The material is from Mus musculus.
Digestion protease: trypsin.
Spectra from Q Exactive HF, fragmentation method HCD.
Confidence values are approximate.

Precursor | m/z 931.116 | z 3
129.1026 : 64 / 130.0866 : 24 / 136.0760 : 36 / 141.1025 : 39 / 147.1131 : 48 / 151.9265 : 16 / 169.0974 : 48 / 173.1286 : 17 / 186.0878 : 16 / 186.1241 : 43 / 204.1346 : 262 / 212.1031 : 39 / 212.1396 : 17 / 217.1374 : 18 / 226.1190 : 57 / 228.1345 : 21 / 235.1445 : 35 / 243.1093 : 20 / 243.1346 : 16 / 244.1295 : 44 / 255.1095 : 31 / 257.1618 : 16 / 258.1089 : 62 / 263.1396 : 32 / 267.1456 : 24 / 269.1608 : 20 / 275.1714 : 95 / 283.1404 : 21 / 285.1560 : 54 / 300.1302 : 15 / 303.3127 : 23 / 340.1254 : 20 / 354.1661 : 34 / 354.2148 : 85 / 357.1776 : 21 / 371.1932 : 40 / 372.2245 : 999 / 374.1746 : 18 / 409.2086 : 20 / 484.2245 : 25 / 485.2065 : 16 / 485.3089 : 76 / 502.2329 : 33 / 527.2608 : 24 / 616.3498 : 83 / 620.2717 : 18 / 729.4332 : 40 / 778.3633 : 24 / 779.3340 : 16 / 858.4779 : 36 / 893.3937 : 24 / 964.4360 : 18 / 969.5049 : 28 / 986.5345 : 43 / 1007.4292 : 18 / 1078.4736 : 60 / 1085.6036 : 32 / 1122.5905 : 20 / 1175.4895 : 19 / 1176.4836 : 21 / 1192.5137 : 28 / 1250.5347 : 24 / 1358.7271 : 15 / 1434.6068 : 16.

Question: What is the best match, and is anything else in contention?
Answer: {"GGPPGQFHDNANGGQNGTVQEIMIPAGK": 0.99}

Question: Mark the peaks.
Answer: 129.10 [y1-H2O+], 130.09 [y1-NH3+], 141.10 [int(PA-CO)], 147.11 [y1+], 169.10 [int(PA)], 186.09 [int(GQ)], 186.12 [y2-H2O+], 204.13 [y2+], 212.10 [b3+], 226.12 [int(PAG)], 228.13 [int(VQ)], 243.11 [int(QN)], 243.13 [int(EI)], 257.16 [y3-H2O+], 258.11 [int(QE)], 275.17 [y3+], 283.14 [int(PGQ)], 300.13 [int(NAN)], 354.21 [y4-H2O+], 357.18 [int(VQE)], 371.19 [int(QEI)], 372.22 [y4+], 374.17 [int(EIM)], 485.31 [y5+], 502.23 [int(QEIM)], 527.26 [int(PPGQF)], 616.35 [y6+], 729.43 [y7+], 778.36 [b8+], 858.48 [y8+], 893.39 [b9+], 969.50 [y9-NH3+], 986.53 [y9+], 1007.43 [b10+], 1078.47 [b11+], 1085.60 [y10+], 1175.49 [b12-NH3+], 1176.48 [b12-NH3+ isotope], 1192.51 [b12+], 1434.61 [b15+]

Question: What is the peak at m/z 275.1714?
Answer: The peak at m/z 275.1714 is the ion y3+, which here means the last 3 residues (AGK), charge 1+.